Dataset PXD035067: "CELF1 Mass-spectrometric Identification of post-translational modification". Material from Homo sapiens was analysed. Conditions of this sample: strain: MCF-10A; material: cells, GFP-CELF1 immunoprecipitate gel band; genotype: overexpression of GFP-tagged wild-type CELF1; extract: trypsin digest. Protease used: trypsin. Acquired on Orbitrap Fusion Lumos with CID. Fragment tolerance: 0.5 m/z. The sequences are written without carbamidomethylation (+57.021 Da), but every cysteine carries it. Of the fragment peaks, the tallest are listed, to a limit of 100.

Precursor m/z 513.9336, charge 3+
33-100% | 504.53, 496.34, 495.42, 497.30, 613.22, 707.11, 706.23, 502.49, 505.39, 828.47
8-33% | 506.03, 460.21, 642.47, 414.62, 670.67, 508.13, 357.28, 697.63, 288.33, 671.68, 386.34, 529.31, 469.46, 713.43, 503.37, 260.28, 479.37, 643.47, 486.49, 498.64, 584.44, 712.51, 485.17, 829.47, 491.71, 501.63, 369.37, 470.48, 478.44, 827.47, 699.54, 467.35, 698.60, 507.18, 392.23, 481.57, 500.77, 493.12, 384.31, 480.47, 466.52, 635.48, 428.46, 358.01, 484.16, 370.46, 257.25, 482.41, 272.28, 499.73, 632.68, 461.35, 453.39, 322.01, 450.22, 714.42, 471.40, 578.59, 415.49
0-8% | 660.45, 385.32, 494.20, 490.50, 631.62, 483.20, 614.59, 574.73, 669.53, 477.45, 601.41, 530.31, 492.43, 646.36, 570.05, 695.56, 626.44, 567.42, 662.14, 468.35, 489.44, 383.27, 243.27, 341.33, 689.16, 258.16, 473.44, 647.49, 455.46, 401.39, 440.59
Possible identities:
1. KAALEAQN[+0.9840]ALHNMK | 98%
Elemental formula: C65H110N20O21S
Calculated mass: 1538.7875 Da
Precursor mass error: -5.5 ppm
Cleavages seen: 9 of 13
Protein: CUGBP Elav-like family member 1 (CELF1, Q92879)
Position in protein: 70-83
Organism: Homo sapiens
Neutral mass: 1538.779 Da
Residues whose order the peaks leave open: E5-A6, N12-K14
Annotation: {"243.27": "a3", "384.31": "b4", "392.23": "y3", "495.42": "b5-H2O", "496.34": "b5-NH3", "508.13": "p-H2O(3+)", "529.31": "y4", "530.31": "y4 13C", "584.44": "b6", "635.48": "y11(2+)", "642.47": "y5", "697.63": "b13(2+) or y13-H2O(2+)", "706.23": "y13(2+)", "712.51": "b7", "713.43": "y6", "714.42": "y6 13C", "827.47": "b8", "828.47": "y7", "829.47": "y7 13C"}